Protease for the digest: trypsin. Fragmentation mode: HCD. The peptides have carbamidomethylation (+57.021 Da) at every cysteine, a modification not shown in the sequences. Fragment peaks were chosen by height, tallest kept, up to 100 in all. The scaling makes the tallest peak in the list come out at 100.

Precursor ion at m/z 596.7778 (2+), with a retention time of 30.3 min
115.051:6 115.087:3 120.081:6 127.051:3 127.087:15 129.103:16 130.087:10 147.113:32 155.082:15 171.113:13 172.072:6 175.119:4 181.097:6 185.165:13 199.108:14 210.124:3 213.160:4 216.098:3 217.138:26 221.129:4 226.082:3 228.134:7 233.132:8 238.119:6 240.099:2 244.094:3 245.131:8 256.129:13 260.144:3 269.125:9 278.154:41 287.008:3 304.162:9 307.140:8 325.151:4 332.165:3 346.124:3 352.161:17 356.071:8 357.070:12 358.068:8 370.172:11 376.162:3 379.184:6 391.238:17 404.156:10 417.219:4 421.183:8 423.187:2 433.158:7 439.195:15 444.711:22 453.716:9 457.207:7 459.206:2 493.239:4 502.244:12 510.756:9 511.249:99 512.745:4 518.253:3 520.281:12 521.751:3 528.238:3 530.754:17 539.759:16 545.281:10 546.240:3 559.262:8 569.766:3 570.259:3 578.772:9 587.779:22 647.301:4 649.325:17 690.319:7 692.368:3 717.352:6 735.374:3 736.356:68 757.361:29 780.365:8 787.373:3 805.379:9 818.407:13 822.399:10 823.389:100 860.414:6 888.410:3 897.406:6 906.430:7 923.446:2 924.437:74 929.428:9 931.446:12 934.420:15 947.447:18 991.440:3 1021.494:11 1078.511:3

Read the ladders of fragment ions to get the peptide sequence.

At charge 2+, a precursor m/z of 596.7778 gives a neutral mass of 1191.541 Da.

y series from the C-terminal end, starting value H2O + H+ (19.018):
y1 147.113: +128.095 = K
y2 278.154: +131.041 = M
y3 391.238: +113.084 = L/I
y4 520.281: +129.043 = perhaps E
y5 649.325: +129.044 = E
y6 736.356: +87.031 = S
y7 823.389: +87.033 = S
y8 924.437: +101.048 = T
y9 1021.494: +97.057 = P
y10 1078.511: +57.017 = G
Spacing between the final y ion and MH+: 114.04 = perhaps N, or G + G

Here is the b series, read from the N-terminus and starting from a proton (1.007):
b? 115.051: +114.044 = perhaps N, or G + G
b? 172.072: +57.021 = G
b? 269.125: +97.053 = P
b? 370.172: +101.047 = T
b? 457.207: +87.035 = S

Reading, N- to C-terminus: (114.044 Da)GPTSSE(129.043 Da)LMK (unresolved stretches are given as masses). Read L as L or I.

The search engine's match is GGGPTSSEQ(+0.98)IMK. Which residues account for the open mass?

- GG: calculated 114.043, observed 114.044
- Q(+0.98): calculated 129.043, observed 129.043
Total: 1191.544 Da calculated, 1191.541 Da from the precursor.

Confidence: 0.99
Fragment annotation: b2 = 115.051; int. GP-CO = 127.087; y1-H2O = 129.103; y1-NH3 = 130.087; y1 = 147.113; int. GP = 155.082; int. PT-CO = 171.113; b3 = 172.072; int. PT-H2O = 181.097; int. PT = 199.108; int. IM-CO = 217.138; int. GPT-H2O = 238.119; int. IM = 245.131; int. GPT = 256.129; y2-H2O = 260.144; b4 = 269.125; y2 = 278.154; int. SEQ(+0.98) = 346.124; b5-H2O = 352.161; b5 = 370.172; y3 = 391.238; int. SSEQ(+0.98) = 433.158; b6-H2O = 439.195; y8-H2O 2+ = 453.716; b6 = 457.207; int. SEQ(+0.98)I = 459.206; y9-H2O 2+ = 502.244; y9 2+ = 511.249; y4 = 520.281; y10-H2O 2+ = 530.754; y10 2+ = 539.759; y11-H2O 2+ = 559.262; parent-H2O 2+ = 587.779; y5 = 649.325; y6 = 736.356; y7-H2O = 805.379; y7 = 823.389; y8-H2O = 906.430; y8 = 924.437; y9 = 1021.494; y10 = 1078.511